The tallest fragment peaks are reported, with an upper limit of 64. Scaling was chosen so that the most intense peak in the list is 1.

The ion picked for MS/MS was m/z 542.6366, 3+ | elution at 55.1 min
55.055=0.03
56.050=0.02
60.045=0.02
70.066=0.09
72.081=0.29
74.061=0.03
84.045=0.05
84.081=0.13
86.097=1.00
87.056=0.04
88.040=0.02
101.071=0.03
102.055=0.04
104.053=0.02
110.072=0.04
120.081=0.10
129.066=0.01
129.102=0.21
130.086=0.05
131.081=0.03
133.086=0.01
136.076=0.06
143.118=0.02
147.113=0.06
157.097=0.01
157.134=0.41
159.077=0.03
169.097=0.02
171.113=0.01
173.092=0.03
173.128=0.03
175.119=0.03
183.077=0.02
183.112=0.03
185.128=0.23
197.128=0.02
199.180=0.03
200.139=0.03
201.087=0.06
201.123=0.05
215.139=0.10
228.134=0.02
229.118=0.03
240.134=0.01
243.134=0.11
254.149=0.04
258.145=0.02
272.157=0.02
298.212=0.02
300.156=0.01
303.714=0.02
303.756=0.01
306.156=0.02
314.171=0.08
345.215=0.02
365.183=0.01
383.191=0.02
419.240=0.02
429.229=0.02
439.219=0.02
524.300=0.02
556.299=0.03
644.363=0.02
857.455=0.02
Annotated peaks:
- imm L/I, 86.097
- a2, 157.134
- b2, 185.128
- y1-H2O, 129.102
- imm K-NH3, 84.081
- int(LE), 243.134
- int(LE-CO), 215.139
- imm P, 70.066
- int(LEA), 314.171
- y1, 147.113
- imm Y, 136.076
- int(EA), 201.087
- imm E-H2O, 84.045
- y1-NH3, 130.086
- int(LS), 201.123
- imm H, 110.072
- imm E, 102.055
- int(LS-CO), 173.128
- int(SA-CO), 131.081
- int(LS-H2O), 183.112
- int(SA), 159.077
- int(EA-CO), 173.092
- y1 2+, 74.061
- imm S, 60.045
- b3, 298.212
- y2-H2O, 258.145
- y3, 439.219
- int(PAH), 306.156
- y7 2+, 429.229
- int(EA-H2O), 183.077
- int(PAHL), 419.240
- y7, 857.455
- int(AP), 169.097
- int(APA), 240.134
Sequence: ALLEALSAPAHLYEK (confidence 0.90)
Modified residues: none
Precursor error: +3.4 ppm
Bonds covered: 5 of 14
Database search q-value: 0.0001
Protein match: NH(3)-dependent NAD(+) synthetase (nadE, A0ABM9MZL2)
Species: Fructobacillus tropaeoli
Observed mass: 1624.888 Da
Residues whose order the peaks leave open: A1-L2, E4-A8, P9-L12, Y13-E14

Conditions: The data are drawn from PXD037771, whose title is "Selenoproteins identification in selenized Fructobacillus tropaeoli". In terms of species, the sample is from Fructobacillus tropaeoli. The protease used was trypsin. The mass spectrometer used was Q Exactive HF, with HCD as the fragmentation method.